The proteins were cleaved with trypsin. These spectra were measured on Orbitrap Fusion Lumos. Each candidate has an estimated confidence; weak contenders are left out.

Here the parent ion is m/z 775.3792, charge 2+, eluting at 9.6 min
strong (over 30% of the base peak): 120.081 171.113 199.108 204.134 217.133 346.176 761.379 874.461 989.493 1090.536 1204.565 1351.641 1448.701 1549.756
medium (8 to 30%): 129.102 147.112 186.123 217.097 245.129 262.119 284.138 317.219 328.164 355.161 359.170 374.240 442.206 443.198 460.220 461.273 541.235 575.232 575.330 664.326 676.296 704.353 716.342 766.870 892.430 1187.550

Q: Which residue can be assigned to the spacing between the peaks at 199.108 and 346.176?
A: Difference 147.068, in line with phenylalanine (F) (residue mass 147.068).

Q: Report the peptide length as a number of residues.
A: Length: 15 residues.

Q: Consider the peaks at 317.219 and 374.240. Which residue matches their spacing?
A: Difference 57.021, in line with glycine (G) (residue mass 57.021).

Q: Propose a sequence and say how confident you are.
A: TPFNTDLGENSGIGK
Confidence in the match: confident, 99%
Could also be: none close

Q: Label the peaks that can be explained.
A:
120.081 → Imm-F
129.102 → y1-H2O
147.112 → y1
171.113 → a2
186.123 → y2-H2O
199.108 → b2
204.134 → y2
217.133 → int. PF-CO
245.129 → int. PF
262.119 → int. FN
317.219 → y3
328.164 → b3-H2O
346.176 → b3
359.170 → int. PFN
374.240 → y4
442.206 → b4-H2O
443.198 → b4-NH3
460.220 → b4
461.273 → y5
676.296 → b6
704.353 → y7
716.342 → y14-NH3 2+
761.379 → y8
766.870 → precursor-NH3 2+
874.461 → y9
989.493 → y10
1090.536 → y11
1187.550 → y12-NH3
1204.565 → y12
1351.641 → y13
1448.701 → y14
1549.756 → precursor

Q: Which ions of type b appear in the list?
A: b2, b3, b4 and b6.